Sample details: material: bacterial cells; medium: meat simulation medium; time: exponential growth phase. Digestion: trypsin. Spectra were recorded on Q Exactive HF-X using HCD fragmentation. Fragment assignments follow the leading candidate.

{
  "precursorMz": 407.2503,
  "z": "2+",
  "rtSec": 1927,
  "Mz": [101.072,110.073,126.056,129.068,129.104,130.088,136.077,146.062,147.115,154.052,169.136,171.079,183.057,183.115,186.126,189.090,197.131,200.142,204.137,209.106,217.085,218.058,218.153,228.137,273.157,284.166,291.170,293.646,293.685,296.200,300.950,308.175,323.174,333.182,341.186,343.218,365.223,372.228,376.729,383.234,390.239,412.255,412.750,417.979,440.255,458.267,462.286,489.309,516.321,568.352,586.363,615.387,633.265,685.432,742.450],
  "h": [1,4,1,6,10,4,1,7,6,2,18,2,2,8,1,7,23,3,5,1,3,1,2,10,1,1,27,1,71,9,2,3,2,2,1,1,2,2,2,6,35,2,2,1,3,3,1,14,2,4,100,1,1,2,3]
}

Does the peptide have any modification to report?
No, none.

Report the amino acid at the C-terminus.
Lysine (K)

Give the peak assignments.
101.072  a2
129.068  b2
129.104  y1-18
130.088  y1-17
147.115  y1
169.136  VP-28 internal
186.126  y2-18
197.131  VP internal
200.142  a3
204.137  y2
228.137  b3
273.157  y3-18
291.170  y3
293.685  y6^2
296.200  VPV internal
343.218  y7^2
372.228  y4-18
383.234  PVVS internal
390.239  y4
440.255  PVVSG internal
489.309  y5
568.352  y6-18
586.363  y6
685.432  y7
742.450  y8

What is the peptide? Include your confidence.
AGVPVVSGK (0.99)

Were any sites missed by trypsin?
There are none.

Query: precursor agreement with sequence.
Theory gives m/z 407.2451; the error is then +12.8 ppm.